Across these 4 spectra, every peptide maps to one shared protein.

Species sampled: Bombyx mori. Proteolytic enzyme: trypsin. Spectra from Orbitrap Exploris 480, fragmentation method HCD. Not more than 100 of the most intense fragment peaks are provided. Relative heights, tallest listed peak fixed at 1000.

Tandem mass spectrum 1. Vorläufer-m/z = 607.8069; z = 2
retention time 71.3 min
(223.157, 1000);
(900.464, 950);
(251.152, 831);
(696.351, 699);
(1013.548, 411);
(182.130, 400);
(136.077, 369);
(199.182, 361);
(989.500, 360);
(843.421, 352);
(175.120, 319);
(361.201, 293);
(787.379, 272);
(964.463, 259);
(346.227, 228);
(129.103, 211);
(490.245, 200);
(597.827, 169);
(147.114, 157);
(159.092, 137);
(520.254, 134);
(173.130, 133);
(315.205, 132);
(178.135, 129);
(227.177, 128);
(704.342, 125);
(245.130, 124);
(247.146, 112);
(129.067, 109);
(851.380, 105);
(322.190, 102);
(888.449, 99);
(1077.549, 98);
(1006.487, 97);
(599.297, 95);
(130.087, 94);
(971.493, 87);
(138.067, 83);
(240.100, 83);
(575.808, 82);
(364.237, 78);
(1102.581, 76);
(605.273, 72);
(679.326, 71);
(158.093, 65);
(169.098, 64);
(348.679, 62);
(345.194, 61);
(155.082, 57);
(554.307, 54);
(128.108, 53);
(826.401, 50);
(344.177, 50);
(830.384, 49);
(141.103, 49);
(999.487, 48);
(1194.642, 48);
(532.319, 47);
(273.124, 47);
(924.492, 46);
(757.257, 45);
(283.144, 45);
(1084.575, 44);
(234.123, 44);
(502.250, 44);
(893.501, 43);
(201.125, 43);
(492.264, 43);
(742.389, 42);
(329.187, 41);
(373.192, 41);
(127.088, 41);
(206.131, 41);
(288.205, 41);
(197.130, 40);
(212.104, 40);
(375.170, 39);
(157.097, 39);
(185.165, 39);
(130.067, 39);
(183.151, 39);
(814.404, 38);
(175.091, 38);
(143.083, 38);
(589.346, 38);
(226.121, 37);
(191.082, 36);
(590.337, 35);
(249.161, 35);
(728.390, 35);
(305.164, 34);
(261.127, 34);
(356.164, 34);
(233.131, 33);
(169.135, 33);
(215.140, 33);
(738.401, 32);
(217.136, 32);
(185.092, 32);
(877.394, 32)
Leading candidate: HLLM[+15.9949]VDEWR [99%]
Peak labels: 158.09: y1-NH3, 159.09: Imm-W, 175.12: y1, 223.16: a2, 251.15: b2, 344.18: y2-NH3, 346.23: b3-H2O, 361.20: y2, 364.24: b3, 490.25: y3, 575.81: precursor-CH4SO++, 599.30: precursor-NH3++, 605.27: y4, 704.34: y5, 787.38: y6-CH4SO, 851.38: y6, 900.46: y7-CH4SO, 964.46: y7, 1013.55: y8-CH4SO, 1077.55: y8

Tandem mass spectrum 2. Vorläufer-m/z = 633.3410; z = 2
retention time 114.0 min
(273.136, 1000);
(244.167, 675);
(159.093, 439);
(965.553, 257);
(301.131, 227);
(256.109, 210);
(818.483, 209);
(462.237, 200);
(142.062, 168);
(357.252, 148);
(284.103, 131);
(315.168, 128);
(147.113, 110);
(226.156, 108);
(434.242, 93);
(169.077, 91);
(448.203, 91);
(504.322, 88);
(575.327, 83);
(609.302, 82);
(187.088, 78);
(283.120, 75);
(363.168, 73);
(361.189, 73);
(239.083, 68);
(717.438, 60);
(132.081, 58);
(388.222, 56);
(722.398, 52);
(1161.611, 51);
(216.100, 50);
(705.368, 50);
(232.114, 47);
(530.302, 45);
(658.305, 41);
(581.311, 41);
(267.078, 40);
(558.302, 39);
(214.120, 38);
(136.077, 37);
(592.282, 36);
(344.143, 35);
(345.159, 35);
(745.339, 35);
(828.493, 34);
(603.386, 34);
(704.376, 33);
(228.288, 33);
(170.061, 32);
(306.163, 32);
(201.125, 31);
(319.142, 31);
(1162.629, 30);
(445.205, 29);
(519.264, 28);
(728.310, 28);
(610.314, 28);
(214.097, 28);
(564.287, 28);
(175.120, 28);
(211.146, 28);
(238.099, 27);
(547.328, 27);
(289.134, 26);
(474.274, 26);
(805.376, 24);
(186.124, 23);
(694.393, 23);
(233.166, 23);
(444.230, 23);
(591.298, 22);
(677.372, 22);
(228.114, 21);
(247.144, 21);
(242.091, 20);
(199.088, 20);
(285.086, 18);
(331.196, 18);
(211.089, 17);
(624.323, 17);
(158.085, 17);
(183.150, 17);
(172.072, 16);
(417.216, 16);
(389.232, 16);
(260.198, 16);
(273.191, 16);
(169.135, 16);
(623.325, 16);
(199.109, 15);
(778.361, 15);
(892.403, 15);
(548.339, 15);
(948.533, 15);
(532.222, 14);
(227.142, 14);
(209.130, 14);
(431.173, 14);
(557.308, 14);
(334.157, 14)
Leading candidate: NWFTNVFLPK [98%]
Peak labels: 147.11: y1, 159.09: Imm-W, 183.15: internal-LP-CO, 186.12: internal-NV-CO, 211.15: internal-LP, 214.12: internal-NV, 216.10: internal-TN, 226.16: y2-H2O, 227.14: y2-NH3, 244.17: y2, 247.14: internal-VF, 273.14: a2, 283.12: b2-H2O, 284.10: b2-NH3, 301.13: b2, 306.16: internal-WF-CO, 315.17: internal-TNV, 334.16: internal-WF, 345.16: internal-FTN-H2O, 357.25: y3, 361.19: internal-NVF, 363.17: internal-FTN, 431.17: b3-NH3, 448.20: b3, 462.24: internal-FTNV, 474.27: y8-H2O++, 504.32: y4, 532.22: b4-NH3, 603.39: y5, 717.44: y6, 745.34: b6-NH3, 818.48: y7, 892.40: b7-NH3, 948.53: y8-NH3, 965.55: y8

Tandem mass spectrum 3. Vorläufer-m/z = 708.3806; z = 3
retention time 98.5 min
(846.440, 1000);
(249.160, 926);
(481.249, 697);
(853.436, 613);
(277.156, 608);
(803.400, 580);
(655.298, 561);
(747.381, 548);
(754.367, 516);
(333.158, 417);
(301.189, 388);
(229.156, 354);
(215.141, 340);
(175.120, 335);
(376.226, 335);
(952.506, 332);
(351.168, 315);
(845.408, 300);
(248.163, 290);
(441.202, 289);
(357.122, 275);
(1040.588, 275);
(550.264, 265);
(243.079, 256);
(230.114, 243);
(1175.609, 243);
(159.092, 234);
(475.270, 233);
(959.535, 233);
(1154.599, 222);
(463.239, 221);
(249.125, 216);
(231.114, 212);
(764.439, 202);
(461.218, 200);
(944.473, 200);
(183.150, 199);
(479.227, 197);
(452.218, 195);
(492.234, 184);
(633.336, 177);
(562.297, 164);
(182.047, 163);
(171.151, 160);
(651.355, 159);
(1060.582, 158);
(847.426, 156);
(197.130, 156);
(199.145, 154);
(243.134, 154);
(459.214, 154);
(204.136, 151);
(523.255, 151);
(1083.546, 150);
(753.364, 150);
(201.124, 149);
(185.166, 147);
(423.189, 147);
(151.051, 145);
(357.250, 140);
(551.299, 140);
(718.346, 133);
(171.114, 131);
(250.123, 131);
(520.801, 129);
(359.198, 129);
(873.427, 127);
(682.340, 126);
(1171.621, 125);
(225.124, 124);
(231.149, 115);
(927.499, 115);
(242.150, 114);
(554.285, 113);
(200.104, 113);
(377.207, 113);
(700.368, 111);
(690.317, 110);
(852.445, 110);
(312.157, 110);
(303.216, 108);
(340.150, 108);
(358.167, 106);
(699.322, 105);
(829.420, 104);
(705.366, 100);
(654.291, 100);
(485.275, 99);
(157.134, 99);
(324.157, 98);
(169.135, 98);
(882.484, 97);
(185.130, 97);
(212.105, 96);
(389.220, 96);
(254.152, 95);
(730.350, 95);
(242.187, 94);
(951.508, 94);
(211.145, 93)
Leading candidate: IYIKPPEQAMVVVYDETK [99%]
Peak labels: 248.16: y2, 249.16: a2, 277.16: b2, 324.16: internal-PPE, 359.20: y3-H2O, 377.21: y3, 452.22: internal-PPEQ, 485.28: b8++, 492.23: y4, 520.80: b9++, 523.26: internal-PPEQA, 655.30: y5, 754.37: y6, 803.40: y14++, 853.44: y7, 952.51: y8, 1040.59: b9, 1083.55: y9, 1171.62: b10

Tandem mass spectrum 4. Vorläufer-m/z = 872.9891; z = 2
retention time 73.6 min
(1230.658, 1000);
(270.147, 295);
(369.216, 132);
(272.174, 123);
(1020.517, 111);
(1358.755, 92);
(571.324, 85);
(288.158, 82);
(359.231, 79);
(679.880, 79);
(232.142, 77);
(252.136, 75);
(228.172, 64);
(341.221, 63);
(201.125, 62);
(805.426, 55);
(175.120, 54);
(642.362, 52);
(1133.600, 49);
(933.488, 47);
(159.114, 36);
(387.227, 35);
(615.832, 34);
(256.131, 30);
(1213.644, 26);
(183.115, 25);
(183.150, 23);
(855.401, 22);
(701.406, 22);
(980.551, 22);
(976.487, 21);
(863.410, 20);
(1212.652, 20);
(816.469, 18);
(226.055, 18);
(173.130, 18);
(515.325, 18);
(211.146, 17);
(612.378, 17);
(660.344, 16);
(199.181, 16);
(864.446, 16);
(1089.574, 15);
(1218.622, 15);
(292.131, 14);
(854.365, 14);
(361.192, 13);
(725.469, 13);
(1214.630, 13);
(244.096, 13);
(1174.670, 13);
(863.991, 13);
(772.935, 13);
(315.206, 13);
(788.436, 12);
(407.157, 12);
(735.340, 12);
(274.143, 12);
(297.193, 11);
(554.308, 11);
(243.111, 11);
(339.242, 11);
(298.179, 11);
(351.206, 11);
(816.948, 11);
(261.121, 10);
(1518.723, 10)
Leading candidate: ISSVKPLSQYAPIEGR [99%]
Peak labels: 173.13: a2, 175.12: y1, 183.12: b2-H2O, 183.15: internal-PL-CO, 201.13: b2, 211.15: internal-PL, 228.17: internal-VK, 232.14: y2, 256.13: internal-SSV-H2O, 270.15: b3-H2O, 274.14: internal-SSV, 288.16: b3, 292.13: internal-QY, 297.19: internal-SVK-H2O, 298.18: internal-PLS, 315.21: internal-SVK, 339.24: internal-KPL, 359.23: a4, 369.22: b4-H2O, 387.23: b4, 515.33: b5, 571.32: y5, 612.38: b6, 615.83: y11++, 642.36: y6, 660.34: internal-PLSQYA, 679.88: y12++, 772.94: y14++, 805.43: y7, 863.99: precursor-H2O++, 933.49: y8, 1020.52: y9, 1133.60: y10, 1212.65: y11-H2O, 1230.66: y11, 1358.76: y12

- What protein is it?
  Uncharacterized protein (A0A8R1WJ16).

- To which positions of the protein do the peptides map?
  IYIKPPEQAMVVVYDETK (23-40), NWFTNVFLPK (46-55), HLLMVDEWR (459-467), ISSVKPLSQYAPIEGR (468-483).

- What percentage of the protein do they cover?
  53/570 residues (9%).